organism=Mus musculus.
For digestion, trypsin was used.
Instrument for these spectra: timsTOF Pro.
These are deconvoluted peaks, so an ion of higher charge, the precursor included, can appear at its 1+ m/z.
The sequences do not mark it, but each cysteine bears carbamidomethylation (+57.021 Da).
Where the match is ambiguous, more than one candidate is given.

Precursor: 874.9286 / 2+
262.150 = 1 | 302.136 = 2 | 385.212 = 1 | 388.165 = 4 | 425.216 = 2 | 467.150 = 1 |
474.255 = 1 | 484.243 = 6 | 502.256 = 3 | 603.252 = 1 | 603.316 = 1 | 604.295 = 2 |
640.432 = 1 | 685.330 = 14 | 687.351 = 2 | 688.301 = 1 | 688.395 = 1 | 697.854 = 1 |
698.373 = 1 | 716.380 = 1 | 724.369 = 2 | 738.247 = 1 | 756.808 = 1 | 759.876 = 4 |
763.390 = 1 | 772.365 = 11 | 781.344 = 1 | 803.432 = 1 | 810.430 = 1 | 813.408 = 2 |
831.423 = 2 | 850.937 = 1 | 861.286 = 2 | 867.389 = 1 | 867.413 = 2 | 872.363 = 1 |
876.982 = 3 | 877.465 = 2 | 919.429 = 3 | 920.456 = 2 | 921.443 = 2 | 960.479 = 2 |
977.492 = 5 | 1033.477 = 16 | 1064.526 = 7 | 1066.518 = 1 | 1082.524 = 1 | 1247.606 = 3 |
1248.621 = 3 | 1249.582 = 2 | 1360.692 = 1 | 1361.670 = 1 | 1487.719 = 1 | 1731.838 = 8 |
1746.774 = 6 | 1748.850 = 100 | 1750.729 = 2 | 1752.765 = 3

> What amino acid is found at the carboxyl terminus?
The residue is arginine (R).

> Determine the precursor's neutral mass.
Neutral mass = 2 × (m/z − 1.00728) = 1747.843 Da.

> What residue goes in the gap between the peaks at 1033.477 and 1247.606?
Delta = 214.129; match: lysine (K) with hydroxyisobutyrylation (residue mass 214.132).

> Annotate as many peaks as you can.
262.150 -> y2, 302.136 -> b3, 425.216 -> y3, 474.255 -> a5, 484.243 -> b5-H2O, 502.256 -> b5, 685.330 -> y5, 698.373 -> b6-H2O, 716.380 -> b6, 724.369 -> y11²⁺, 759.876 -> y12²⁺, 772.365 -> y6, 813.408 -> b7-NH3, 919.429 -> y7, 960.479 -> b8-NH3, 977.492 -> b8, 1033.477 -> y8, 1064.526 -> b9, 1247.606 -> y9, 1360.692 -> y10, 1487.719 -> b12, 1748.850 -> prec

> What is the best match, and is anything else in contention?
TEASIK[hydroxyisobutyryl]NFSPYYSR (probable)

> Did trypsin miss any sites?
None present.

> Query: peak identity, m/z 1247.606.
The signal at m/z 1247.606 is annotated y9: the last 9 residues (KNFSPYYSR), charge 1+.

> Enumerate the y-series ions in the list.
y2, y3, y5, y6, y7, y8, y9, y10, y11 and y12.